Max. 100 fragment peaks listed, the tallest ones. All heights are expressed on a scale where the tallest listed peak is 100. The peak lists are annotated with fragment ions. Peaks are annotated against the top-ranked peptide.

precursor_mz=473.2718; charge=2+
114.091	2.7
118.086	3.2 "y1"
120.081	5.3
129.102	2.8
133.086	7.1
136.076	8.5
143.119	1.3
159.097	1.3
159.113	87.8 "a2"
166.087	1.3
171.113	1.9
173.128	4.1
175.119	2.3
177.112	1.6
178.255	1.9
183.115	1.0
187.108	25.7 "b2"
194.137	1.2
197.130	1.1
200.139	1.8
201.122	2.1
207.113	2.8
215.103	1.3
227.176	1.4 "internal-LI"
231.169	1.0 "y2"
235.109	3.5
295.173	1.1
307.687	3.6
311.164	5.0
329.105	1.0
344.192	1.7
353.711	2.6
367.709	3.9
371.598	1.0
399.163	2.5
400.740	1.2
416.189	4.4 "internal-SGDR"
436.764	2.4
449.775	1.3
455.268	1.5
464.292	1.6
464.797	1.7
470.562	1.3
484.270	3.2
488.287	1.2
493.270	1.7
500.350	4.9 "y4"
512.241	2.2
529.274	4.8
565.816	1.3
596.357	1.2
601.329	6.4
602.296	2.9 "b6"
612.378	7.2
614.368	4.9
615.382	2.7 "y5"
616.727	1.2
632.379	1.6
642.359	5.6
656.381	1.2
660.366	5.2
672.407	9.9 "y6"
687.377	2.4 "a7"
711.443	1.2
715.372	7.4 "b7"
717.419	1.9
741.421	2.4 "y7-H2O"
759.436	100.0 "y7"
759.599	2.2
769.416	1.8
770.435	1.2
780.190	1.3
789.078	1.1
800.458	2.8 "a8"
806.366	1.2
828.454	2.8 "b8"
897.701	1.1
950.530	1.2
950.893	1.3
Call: SVSGDRLIV
Reliability: 99%
Alternatives: none in contention
PTMs: none; Molecular formula: C40H72N12O14; Precursor error: -0.1 ppm; Matched intensity: 63%; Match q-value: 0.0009; Protein: Mitotic checkpoint protein BUB3 (BUB3, O43684); Residues: 144-152; Protein's organism: Homo sapiens; Precursor neutral mass: 944.529 Da

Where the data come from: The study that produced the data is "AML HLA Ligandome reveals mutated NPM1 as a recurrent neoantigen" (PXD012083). Sample from Homo sapiens. The sample: clinical group: acute myeloid leukemia; extract: HLA-bound peptides (immunoprecipitation). The analysis was done without digesting the sample with a protease. MS2 fragmentation method: HCD.